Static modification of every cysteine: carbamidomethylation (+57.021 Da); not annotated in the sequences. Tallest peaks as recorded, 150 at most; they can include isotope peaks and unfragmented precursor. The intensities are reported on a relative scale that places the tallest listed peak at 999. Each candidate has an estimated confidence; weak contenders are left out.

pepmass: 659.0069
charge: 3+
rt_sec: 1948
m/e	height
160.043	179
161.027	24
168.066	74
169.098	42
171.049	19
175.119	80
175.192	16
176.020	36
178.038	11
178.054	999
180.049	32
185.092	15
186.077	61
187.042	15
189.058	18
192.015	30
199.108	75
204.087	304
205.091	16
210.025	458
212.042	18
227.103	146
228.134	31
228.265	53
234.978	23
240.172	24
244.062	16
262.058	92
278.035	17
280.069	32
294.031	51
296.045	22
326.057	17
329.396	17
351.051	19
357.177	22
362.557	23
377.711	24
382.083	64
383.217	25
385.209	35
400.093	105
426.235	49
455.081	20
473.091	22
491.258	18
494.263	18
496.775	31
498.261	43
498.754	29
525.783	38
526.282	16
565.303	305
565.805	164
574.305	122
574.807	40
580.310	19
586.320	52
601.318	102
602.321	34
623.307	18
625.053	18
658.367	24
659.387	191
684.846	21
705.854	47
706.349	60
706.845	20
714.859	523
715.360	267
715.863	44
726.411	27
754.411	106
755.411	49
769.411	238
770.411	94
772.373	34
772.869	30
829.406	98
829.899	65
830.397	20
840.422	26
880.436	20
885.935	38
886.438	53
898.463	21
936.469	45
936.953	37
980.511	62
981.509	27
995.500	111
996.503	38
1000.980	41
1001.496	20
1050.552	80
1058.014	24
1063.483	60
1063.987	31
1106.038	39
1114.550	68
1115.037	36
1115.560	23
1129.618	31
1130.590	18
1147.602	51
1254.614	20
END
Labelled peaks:
601.318	y5
769.411	y7 +PA
385.209	y7^2
898.463	y8 +E
995.500	y9 +P
498.261	y9^2
586.320	b5
754.411	b7 +PA
377.711	b7^2
426.235	b8^2 +P
980.511	b9 +E
880.436	y8-H2O
240.172	b2-NH3
726.411	a7
602.321	y5 iso1
755.411	b7 iso1
770.411	y7 iso1
981.509	b9 iso1
996.503	y9 iso1
Suggested sequence: KKEEAPAPEPEPAPVEEK
How sure: fairly confident
PTMs: none | Theoretical neutral mass: 1973.9946 Da | Error: +2.2 ppm | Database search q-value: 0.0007 | Neutral mass: 1973.999 Da

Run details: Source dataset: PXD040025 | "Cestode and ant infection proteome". The sample material stems from Temnothorax nylanderi. Digested with trypsin. Run on Q Exactive HF, fragmented with HCD.